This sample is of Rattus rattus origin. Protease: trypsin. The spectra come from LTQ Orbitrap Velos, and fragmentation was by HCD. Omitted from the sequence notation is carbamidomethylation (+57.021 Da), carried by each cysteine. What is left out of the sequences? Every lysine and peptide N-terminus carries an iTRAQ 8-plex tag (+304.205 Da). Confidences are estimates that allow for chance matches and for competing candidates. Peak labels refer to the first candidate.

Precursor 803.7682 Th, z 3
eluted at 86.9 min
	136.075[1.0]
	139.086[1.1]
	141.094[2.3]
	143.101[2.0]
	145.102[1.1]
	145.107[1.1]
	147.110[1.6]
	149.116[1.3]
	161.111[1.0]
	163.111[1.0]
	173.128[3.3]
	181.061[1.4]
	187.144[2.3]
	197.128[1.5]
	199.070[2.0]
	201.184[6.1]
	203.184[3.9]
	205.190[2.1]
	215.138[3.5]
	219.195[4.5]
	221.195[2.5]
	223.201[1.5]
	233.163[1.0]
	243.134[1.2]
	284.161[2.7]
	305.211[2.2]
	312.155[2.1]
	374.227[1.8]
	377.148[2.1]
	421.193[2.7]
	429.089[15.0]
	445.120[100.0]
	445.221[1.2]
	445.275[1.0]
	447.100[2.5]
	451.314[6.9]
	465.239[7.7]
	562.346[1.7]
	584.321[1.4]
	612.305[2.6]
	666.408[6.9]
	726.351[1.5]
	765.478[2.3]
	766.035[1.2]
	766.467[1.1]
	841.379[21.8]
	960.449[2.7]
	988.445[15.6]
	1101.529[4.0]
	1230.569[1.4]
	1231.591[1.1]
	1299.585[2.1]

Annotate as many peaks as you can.
451.314 [y1]; 666.408 [y3]; 765.478 [y4]; 465.239 [b1]; 612.305 [b2]; 726.351 [b3]; 841.379 [b4]; 988.445 [b5]; 1101.529 [b6]; 1230.569 [b7]; 562.346 [y2-17]; 374.227 [y4-18^2+]; 1299.585 [b8-18]; 584.321 [a2]; 960.449 [a5]; 377.148 [FND internal]; 305.211 [intact tag]; 1231.591 [b7 13C]

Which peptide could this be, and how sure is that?
CFNDFIESLTLVSQK
Confidence in the match: 0.99

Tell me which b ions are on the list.
b1, b2, b3, b4, b5, b6 and b7.

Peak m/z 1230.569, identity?
Ion b7 is the peak at m/z 1230.569: the first 7 residues (CFNDFIE), charge 1+.

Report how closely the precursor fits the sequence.
That is an error of -1.8 ppm, since the calculated m/z is 803.7696.